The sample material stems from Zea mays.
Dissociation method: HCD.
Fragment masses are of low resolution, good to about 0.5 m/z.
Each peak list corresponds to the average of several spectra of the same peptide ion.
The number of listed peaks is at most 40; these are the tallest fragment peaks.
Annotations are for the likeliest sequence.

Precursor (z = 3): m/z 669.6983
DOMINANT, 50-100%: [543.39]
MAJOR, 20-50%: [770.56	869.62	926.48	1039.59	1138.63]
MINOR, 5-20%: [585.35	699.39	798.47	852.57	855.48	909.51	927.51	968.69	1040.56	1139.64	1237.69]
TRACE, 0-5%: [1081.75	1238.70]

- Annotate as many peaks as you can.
  543.39 → y5
770.56 → y7 +VK
869.62 → y8 +V
968.69 → y9 +V
1081.75 → y10 +L
585.35 → b5
699.39 → b6 +N
798.47 → b7 +V
855.48 → b8 +G
926.48 → b9 +A
1039.59 → b10 +L
1138.63 → b11 +V
1237.69 → b12 +V
852.57 → y8-NH3
909.51 → b9-NH3
927.51 → b9+i
1040.56 → b10+i
1139.64 → b11+i
1238.70 → b12+i

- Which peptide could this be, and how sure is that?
  SMTQHNVGALVVVKPGQNK
Estimated confidence: 99%

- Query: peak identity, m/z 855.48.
  m/z 855.48 corresponds to b8, i.e. the first 8 residues (SMTQHNVG), charge 1+.

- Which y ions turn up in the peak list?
  y5, y7, y8, y9 and y10.